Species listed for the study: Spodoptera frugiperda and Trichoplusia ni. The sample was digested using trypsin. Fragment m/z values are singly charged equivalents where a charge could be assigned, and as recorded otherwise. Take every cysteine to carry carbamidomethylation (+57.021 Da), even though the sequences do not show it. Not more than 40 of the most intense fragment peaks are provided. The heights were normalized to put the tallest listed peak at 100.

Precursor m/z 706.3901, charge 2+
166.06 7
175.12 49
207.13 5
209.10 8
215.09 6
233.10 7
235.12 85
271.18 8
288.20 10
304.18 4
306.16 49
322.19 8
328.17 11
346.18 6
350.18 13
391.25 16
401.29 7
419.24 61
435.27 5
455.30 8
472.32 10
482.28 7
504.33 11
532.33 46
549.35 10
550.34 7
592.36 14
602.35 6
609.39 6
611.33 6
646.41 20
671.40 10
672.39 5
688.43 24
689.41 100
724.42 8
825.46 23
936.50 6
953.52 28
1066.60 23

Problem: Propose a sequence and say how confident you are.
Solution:
- MTILQTLEGHLR [near certain, 99%]

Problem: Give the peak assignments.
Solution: 175.12 is y1 | 215.09 is b2-18 | 233.10 is b2 | 271.18 is y2-17 | 288.20 is y2 | 328.17 is b3-18 | 346.18 is b3 | 482.28 is y4 | 611.33 is y5 | 724.42 is y6 | 825.46 is y7 | 936.50 is y8-17 | 953.52 is y8 | 1066.60 is y9

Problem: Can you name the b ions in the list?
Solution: b2 and b3.

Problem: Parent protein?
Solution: Flotillin-2 isoform X1 (LOC118274661, A0A9R0ENR5, Spodoptera frugiperda), residues 101 to 112; number of other genes with the same peptide: 3.

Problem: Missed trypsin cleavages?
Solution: No missed cleavages.